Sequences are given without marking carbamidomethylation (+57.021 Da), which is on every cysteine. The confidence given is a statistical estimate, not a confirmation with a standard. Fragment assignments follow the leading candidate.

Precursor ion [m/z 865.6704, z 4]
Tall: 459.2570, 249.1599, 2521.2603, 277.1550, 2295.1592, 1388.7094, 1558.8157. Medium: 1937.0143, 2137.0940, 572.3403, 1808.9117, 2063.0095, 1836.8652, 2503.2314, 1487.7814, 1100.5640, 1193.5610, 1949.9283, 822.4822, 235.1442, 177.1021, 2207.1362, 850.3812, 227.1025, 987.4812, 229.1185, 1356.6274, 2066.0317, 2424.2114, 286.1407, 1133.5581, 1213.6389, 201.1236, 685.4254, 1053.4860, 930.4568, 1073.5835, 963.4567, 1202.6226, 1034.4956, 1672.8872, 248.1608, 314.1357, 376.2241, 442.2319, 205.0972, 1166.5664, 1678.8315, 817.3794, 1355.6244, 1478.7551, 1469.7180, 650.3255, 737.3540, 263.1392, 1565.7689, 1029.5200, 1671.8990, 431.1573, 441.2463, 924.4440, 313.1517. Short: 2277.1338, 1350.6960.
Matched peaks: 248.1608 -> y2+ | 459.2570 -> y4+ | 572.3403 -> y5+ | 685.4254 -> y6+ | 822.4822 -> y7+ | 1073.5835 -> y9+ | 1202.6226 -> y10+ | 1388.7094 -> y11+ | 1487.7814 -> y12+ | 1558.8157 -> y13+ | 1671.8990 -> y14+ | 1937.0143 -> y17+ | 2137.0940 -> y19+ | 2295.1592 -> y21+ | 2424.2114 -> y22+ | 2521.2603 -> y23+ | 277.1550 -> b2+ | 376.2241 -> b3+ | 963.4567 -> b26+++ | 441.2463 -> y4-H2O+ | 442.2319 -> y4-NH3+ | 2503.2314 -> y23-H2O+ | 249.1599 -> a2+ | 177.1021 -> int GF-CO | 201.1236 -> int VE-CO | 205.0972 -> int GF | 227.1025 -> int PE | 229.1185 -> int VE | 235.1442 -> int YV-CO | 263.1392 -> int YV | 286.1407 -> int VEG | 313.1517 -> int PNT | 314.1357 -> int PES
ID: IYVEGFDDPESAAEGAHLAVWENHHLLPNTK [near certain]
Chemical formula: C156H227N41O49
Error: -0.2 ppm
Explained intensity: 68%
Bond coverage: 18 of 30
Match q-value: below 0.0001
Source protein: Cytosol aminopeptidase (g.23115, A0A1B6EK62)
Protein positions: 162-192
Order taken from the database: I1-Y2, E4-D8, S11-A12, A13-E14, G15-H17, N23-H24, P28-N29, T30-K31

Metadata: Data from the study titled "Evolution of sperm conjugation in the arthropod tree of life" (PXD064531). Conditions of this sample: organism: Cuerna striata; material: spermatostyles (pooled from several males); extract: SDS-PAGE gel slice, in-gel tryptic digest; fraction: gel slice 3. Proteins were proteolysed with trypsin. Instrument of acquisition: Orbitrap Fusion Lumos.